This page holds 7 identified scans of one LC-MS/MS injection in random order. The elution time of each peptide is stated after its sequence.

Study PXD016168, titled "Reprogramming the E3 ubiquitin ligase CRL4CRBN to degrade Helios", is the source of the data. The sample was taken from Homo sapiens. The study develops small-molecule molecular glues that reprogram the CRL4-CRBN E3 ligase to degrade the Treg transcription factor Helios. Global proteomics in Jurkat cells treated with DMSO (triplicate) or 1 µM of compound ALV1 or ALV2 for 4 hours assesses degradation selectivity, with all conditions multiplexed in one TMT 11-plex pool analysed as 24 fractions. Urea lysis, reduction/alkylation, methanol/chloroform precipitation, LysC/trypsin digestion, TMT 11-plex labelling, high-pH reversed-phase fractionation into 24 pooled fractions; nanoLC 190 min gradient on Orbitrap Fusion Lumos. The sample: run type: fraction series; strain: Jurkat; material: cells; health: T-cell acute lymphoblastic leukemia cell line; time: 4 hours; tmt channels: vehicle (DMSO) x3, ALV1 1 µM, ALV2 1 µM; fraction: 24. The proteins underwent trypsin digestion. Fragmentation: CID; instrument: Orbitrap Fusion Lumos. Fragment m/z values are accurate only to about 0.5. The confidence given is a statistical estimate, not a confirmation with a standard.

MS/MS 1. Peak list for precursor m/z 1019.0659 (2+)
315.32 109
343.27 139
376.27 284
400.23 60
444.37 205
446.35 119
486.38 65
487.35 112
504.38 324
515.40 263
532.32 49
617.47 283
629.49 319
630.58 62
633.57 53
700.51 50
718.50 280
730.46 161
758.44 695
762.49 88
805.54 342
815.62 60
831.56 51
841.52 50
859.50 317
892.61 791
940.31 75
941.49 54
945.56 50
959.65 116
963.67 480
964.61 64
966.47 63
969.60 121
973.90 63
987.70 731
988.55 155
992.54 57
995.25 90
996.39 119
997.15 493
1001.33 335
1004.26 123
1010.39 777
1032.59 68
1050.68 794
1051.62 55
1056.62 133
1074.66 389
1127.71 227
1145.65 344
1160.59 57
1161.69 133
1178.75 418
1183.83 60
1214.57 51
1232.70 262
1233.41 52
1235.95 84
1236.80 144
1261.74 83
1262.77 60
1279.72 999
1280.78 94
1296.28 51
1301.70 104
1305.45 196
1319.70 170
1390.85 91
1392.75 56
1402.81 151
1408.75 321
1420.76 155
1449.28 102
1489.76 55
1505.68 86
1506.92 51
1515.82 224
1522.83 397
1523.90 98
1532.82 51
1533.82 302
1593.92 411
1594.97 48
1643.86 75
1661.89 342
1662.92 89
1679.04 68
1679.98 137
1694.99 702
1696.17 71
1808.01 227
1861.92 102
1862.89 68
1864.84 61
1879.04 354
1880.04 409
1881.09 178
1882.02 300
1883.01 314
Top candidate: (tmt)-LTANETQSASSTLQK(tmt)
Certainty: confident
Fragment assignments: 376.27 -> y1 +K(tmt) | 504.38 -> y2 +Q | 617.47 -> y3 +L | 718.50 -> y4 +T | 805.54 -> y5 +S | 892.61 -> y6 +S | 963.67 -> y7 +A | 1050.68 -> y8 +S | 1178.75 -> y9 +Q | 1279.72 -> y10 +T | 1408.75 -> y11 +E | 1522.83 -> y12 +N | 1593.92 -> y13 +A | 1694.99 -> y14 +T | 343.27 -> b1 +(tmt)-L | 444.37 -> b2 +T | 515.40 -> b3 +A | 629.49 -> b4 +N | 758.44 -> b5 +E | 859.50 -> b6 +T | 987.70 -> b7 +Q | 1074.66 -> b8 +S | 1145.65 -> b9 +A | 1232.70 -> b10 +S | 1319.70 -> b11 +S | 1420.76 -> b12 +T | 1533.82 -> b13 +L | 1661.89 -> b14 +Q | 486.38 -> y2-H2O | 700.51 -> y4-H2O | 945.56 -> y7-H2O | 1032.59 -> y8-H2O | 1160.59 -> y9-H2O | 1161.69 -> y9-NH3 | 1261.74 -> y10-H2O | 1390.85 -> y11-H2O | 841.52 -> b6-H2O | 969.60 -> b7-H2O | 1056.62 -> b8-H2O | 1127.71 -> b9-H2O | 1214.57 -> b10-H2O | 1301.70 -> b11-H2O | 1402.81 -> b12-H2O | 1515.82 -> b13-H2O | 1643.86 -> b14-H2O | 315.32 -> a1 | 730.46 -> a5 | 831.56 -> a6 | 1392.75 -> a12 | 487.35 -> a3 or y2-NH3 | 1010.39 -> precursor-H2O^2+ | 630.58 -> b4 13C | 964.61 -> y7 13C | 988.55 -> b7 13C | 1051.62 -> y8 13C | 1280.78 -> y10 13C | 1523.90 -> y12 13C | 1594.97 -> y13 13C | 1662.92 -> b14 13C | 1696.17 -> y14 13C
tR = 63.8 min

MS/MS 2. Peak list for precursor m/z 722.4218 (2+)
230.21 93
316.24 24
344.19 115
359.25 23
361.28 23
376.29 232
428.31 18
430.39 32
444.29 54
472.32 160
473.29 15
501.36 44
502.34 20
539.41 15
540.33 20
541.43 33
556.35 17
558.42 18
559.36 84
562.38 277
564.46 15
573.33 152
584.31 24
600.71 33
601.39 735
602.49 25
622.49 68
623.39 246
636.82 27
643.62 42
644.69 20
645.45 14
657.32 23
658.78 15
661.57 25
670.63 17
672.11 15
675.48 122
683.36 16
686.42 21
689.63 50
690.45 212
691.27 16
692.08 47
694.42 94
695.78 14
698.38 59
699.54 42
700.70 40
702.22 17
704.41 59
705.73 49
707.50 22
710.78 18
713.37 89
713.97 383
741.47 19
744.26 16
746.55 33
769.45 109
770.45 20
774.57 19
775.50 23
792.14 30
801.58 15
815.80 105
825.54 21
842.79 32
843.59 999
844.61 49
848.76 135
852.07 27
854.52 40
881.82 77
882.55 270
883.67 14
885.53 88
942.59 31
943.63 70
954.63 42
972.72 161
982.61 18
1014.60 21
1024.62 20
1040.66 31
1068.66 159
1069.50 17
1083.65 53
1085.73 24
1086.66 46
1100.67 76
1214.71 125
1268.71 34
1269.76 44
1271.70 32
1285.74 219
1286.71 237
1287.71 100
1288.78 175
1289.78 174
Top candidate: (tmt)-NQEPALWK(tmt)
Certainty: confident
Fragment assignments: 376.29 -> y1 +K(tmt) | 562.38 -> y2 +W | 675.48 -> y3 +L | 746.55 -> y4 +A | 843.59 -> y5 +P | 972.72 -> y6 +E | 1100.67 -> y7 +Q | 344.19 -> b1 +(tmt)-N | 472.32 -> b2 +Q | 601.39 -> b3 +E | 698.38 -> b4 +P | 769.45 -> b5 +A | 882.55 -> b6 +L | 1068.66 -> b7 +W | 359.25 -> y1-NH3 | 825.54 -> y5-H2O | 954.63 -> y6-H2O | 1083.65 -> y7-NH3 | 584.31 -> b3-NH3 | 316.24 -> a1 | 444.29 -> a2 | 573.33 -> a3 | 854.52 -> a6 | 1040.66 -> a7 | 713.37 -> precursor-H2O^2+ | 473.29 -> b2 13C | 602.49 -> b3 13C | 770.45 -> b5 13C | 844.61 -> y5 13C | 883.67 -> b6 13C | 1069.50 -> b7 13C
tR = 85.0 min

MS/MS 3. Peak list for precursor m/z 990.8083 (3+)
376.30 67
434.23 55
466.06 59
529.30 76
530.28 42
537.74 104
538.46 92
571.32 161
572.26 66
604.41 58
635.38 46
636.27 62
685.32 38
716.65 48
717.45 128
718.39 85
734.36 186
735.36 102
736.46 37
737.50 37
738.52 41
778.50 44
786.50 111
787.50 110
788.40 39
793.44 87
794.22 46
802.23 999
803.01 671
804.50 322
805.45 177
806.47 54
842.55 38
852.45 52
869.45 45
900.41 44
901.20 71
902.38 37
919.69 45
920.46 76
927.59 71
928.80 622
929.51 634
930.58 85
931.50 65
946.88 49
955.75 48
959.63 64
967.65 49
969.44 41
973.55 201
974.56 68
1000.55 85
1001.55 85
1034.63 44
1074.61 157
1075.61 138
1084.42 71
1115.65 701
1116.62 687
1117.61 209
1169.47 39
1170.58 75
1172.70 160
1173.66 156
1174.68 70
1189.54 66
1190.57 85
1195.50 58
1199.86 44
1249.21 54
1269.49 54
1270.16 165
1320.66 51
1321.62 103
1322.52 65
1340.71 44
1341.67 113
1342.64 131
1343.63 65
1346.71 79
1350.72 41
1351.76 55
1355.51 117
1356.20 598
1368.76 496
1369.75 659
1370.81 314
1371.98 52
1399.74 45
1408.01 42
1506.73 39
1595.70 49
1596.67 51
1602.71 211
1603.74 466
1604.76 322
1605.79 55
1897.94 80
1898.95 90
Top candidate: (tmt)-TGSELSPVDGPVPGQMDSGPVYHGDSR
Certainty: confident
Fragment assignments: 434.23 -> y4 | 571.32 -> y5 +H | 734.36 -> y6 +Y | 1074.61 -> y10 | 537.74 -> y10^2+ | 1189.54 -> y11 +D | 1602.71 -> y15 | 802.23 -> y15^2+ | 928.80 -> y18^2+ +GPV | 604.41 -> b4 | 717.45 -> b5 +L | 804.50 -> b6 +S | 1000.55 -> b8 +PV | 1115.65 -> b9 +D | 1172.70 -> b10 +G | 1368.76 -> b12 +PV | 1355.51 -> b25^2+ | 969.44 -> y9-H2O | 786.50 -> b6-H2O | 1350.72 -> b12-H2O | 572.26 -> y5 13C | 735.36 -> y6 13C | 805.45 -> b6 13C
tR = 89.5 min

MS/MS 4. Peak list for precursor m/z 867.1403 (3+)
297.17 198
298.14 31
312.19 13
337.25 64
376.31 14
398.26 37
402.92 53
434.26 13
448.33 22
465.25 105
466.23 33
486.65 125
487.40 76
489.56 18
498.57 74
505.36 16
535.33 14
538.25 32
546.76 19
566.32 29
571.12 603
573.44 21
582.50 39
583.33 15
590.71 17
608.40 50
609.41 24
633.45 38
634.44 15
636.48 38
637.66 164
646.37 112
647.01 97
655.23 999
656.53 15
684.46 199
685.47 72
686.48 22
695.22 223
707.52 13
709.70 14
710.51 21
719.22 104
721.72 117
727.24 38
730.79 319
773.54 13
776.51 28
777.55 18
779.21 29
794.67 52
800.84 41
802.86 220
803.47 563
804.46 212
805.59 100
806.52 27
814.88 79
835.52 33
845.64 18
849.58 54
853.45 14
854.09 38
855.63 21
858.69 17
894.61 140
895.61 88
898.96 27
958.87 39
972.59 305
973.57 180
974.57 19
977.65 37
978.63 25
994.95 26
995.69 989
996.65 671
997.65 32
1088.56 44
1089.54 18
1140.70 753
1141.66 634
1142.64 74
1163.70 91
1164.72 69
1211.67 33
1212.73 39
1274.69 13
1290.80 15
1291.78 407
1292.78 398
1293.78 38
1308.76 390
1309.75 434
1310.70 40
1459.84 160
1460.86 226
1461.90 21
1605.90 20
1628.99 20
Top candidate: (tmt)-QQPTPLTPAQPAPAPAPATTTGTR
Certainty: confident
Fragment assignments: 434.26 -> y4 | 535.33 -> y5 +T | 636.48 -> y6 +T | 804.46 -> y8 +PA | 402.92 -> y8^2+ | 972.59 -> y10 +PA | 1140.70 -> y12 +PA | 571.12 -> y12^2+ | 1211.67 -> y13 +A | 1308.76 -> y14 +P | 655.23 -> y14^2+ | 719.22 -> y15^2+ +Q | 802.86 -> y17^2+ +PA | 958.87 -> y20^2+ +PLT | 684.46 -> b4 | 894.61 -> b6 +PL | 995.69 -> b7 +T | 1163.70 -> b9 +PA | 1291.78 -> b10 +Q | 695.22 -> b11^2+ +P | 1459.84 -> b12 +A | 730.79 -> b12^2+ | 779.21 -> b13^2+ +P | 566.32 -> b3-NH3 | 977.65 -> b7-H2O | 721.72 -> b12-H2O^2+ | 685.47 -> b4 13C | 805.59 -> y8 13C | 895.61 -> b6 13C | 973.57 -> y10 13C | 996.65 -> b7 13C | 1141.66 -> y12 13C | 1164.72 -> b9 13C | 1292.78 -> b10 13C
tR = 67.0 min

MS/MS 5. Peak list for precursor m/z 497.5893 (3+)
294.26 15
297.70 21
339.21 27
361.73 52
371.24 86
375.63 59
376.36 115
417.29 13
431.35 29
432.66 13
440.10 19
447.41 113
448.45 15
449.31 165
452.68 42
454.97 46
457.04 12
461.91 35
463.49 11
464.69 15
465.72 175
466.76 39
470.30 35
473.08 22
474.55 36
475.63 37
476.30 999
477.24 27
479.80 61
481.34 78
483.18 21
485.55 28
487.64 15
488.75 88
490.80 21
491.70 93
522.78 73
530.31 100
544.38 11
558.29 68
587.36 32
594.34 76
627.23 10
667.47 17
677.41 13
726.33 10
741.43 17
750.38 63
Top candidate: (tmt)-YHGYM(ox)M(ox)AK(tmt)
Certainty: confident
Fragment assignments: 376.36 -> y1 +K(tmt) | 447.41 -> y2 +A | 594.34 -> y3 +M(ox) | 297.70 -> y3^2+ | 741.43 -> y4 +M(ox) | 371.24 -> y4^2+ | 481.34 -> y6^2+ +GY | 530.31 -> b2 +(tmt)-YH | 587.36 -> b3 +G | 750.38 -> b4 +Y | 449.31 -> b5^2+ +M(ox) | 522.78 -> b6^2+ +M(ox) | 558.29 -> b7^2+ +A | 491.70 -> precursor-H2O^3+ | 448.45 -> y2 13C
tR = 20.8 min

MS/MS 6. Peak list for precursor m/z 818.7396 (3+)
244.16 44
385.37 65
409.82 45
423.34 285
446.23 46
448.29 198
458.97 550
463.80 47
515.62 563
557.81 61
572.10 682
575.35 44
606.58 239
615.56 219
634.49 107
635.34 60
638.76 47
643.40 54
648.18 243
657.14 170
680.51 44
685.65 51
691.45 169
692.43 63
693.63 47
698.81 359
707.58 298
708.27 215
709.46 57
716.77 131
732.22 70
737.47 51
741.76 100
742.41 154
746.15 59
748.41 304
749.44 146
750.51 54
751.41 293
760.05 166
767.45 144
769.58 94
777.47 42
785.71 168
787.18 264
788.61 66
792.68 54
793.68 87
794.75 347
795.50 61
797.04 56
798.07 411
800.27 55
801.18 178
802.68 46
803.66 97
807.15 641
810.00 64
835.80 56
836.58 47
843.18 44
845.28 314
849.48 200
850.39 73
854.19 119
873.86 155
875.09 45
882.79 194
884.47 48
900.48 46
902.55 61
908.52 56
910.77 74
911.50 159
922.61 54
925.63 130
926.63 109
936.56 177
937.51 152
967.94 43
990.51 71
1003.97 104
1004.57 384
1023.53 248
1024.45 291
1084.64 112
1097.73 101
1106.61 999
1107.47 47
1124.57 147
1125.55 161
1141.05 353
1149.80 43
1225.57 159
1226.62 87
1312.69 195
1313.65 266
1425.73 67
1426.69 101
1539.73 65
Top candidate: (tmt)-GGNSYHALLSTTSSTGGWC(cam)IR
Certainty: confident
Fragment assignments: 448.29 -> y3 +C(cam)IR | 634.49 -> y4 +W | 691.45 -> y5 +G | 748.41 -> y6 +G | 849.48 -> y7 +T | 936.56 -> y8 +S | 1023.53 -> y9 +S | 1124.57 -> y10 +T | 1225.57 -> y11 +T | 1312.69 -> y12 +S | 1425.73 -> y13 +L | 423.34 -> b6^2+ | 458.97 -> b7^2+ +A | 515.62 -> b8^2+ +L | 572.10 -> b9^2+ +L | 615.56 -> b10^2+ +S | 716.77 -> b12^2+ +TT | 760.05 -> b13^2+ +S | 803.66 -> b14^2+ +S | 854.19 -> b15^2+ +T | 882.79 -> b16^2+ +G | 1003.97 -> b18^2+ +GW | 1141.05 -> b20^2+ +C(cam)I | 1125.55 -> b9-NH3 | 606.58 -> b10-H2O^2+ | 707.58 -> b12-H2O^2+ | 794.75 -> b14-H2O^2+ | 657.14 -> y12^2+ or b11-H2O^2+ | 692.43 -> y5 13C | 749.44 -> y6 13C | 850.39 -> y7 13C | 1226.62 -> y11 13C
tR = 111.2 min

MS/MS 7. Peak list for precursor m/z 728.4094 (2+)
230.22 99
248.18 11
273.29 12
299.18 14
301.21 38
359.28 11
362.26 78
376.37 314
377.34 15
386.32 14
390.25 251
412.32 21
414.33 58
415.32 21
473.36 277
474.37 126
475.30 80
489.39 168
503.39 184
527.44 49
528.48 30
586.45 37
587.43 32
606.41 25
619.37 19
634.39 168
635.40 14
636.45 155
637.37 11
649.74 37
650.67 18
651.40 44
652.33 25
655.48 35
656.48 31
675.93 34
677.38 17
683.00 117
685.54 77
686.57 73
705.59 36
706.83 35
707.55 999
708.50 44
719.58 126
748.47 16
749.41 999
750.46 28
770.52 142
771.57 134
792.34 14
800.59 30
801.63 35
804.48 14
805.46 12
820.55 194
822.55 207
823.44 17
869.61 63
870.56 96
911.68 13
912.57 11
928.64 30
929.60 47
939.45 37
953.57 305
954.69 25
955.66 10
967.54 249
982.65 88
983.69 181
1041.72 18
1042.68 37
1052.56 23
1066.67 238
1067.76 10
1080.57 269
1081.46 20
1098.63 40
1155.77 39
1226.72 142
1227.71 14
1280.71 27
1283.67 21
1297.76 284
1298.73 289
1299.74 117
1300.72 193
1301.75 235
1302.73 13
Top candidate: (tmt)-C(cam)IMDAFIK(tmt)
Certainty: confident
Fragment assignments: 376.37 -> y1 +K(tmt) | 489.39 -> y2 +I | 636.45 -> y3 +F | 707.55 -> y4 +A | 822.55 -> y5 +D | 953.57 -> y6 +M | 1066.67 -> y7 +I | 390.25 -> b1 +(tmt)-C(cam) | 503.39 -> b2 +I | 634.39 -> b3 +M | 749.41 -> b4 +D | 820.55 -> b5 +A | 967.54 -> b6 +F | 1080.57 -> b7 +I | 362.26 -> a1 | 606.41 -> a3 | 1052.56 -> a7 | 719.58 -> precursor-H2O^2+ | 377.34 -> y1 13C | 635.40 -> b3 13C | 637.37 -> y3 13C | 708.50 -> y4 13C | 750.46 -> b4 13C | 823.44 -> y5 13C | 954.69 -> y6 13C | 1067.76 -> y7 13C | 1081.46 -> b7 13C
tR = 164.3 min